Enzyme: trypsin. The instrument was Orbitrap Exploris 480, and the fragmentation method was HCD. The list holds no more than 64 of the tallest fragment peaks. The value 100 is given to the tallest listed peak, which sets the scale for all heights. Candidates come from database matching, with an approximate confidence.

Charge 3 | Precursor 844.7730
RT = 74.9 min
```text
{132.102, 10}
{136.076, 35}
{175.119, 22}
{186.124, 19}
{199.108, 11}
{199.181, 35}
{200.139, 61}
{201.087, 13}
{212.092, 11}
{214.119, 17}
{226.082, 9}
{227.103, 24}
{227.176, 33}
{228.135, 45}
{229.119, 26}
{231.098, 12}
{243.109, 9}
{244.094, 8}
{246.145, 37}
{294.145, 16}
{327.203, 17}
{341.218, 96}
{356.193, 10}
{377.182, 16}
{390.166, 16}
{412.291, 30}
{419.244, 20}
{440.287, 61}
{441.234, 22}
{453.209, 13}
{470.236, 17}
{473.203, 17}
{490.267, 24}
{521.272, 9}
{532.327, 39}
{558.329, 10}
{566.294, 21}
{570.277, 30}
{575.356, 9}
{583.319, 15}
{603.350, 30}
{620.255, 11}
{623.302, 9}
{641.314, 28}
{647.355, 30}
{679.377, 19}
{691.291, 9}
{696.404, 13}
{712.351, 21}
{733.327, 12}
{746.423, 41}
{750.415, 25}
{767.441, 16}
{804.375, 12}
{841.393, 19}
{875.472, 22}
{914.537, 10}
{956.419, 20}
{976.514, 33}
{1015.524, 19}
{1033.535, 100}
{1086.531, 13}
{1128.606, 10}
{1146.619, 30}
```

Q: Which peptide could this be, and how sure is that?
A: NIGNALIAPEYTELGTEVDIMIR, 99%

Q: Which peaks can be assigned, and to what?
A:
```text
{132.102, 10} none
{136.076, 35} imm. Y
{175.119, 22} y1
{186.124, 19} none
{199.108, 11} int. PE-CO
{199.181, 35} int. LI-CO
{200.139, 61} a2
{201.087, 13} none
{212.092, 11} none
{214.119, 17} none
{226.082, 9} none
{227.103, 24} int. PE
{227.176, 33} int. LI
{228.135, 45} b2
{229.119, 26} int. EV
{231.098, 12} int. TE
{243.109, 9} int. GNA
{244.094, 8} none
{246.145, 37} none
{294.145, 16} none
{327.203, 17} none
{341.218, 96} none
{356.193, 10} int. IGNA
{377.182, 16} none
{390.166, 16} int. PEY
{412.291, 30} none
{419.244, 20} y3
{440.287, 61} none
{441.234, 22} none
{453.209, 13} b5-NH3
{470.236, 17} b5
{473.203, 17} none
{490.267, 24} none
{521.272, 9} none
{532.327, 39} y4
{558.329, 10} none
{566.294, 21} b6-NH3
{570.277, 30} none
{575.356, 9} none
{583.319, 15} b6
{603.350, 30} none
{620.255, 11} int. PEYTE
{623.302, 9} none
{641.314, 28} none
{647.355, 30} y5
{679.377, 19} b7-NH3
{691.291, 9} none
{696.404, 13} b7
{712.351, 21} none
{733.327, 12} none
{746.423, 41} y6
{750.415, 25} b8-NH3
{767.441, 16} b8
{804.375, 12} none
{841.393, 19} none
{875.472, 22} y7
{914.537, 10} none
{956.419, 20} none
{976.514, 33} y8
{1015.524, 19} y9-H2O
{1033.535, 100} y9
{1086.531, 13} none
{1128.606, 10} y10-H2O
{1146.619, 30} y10
```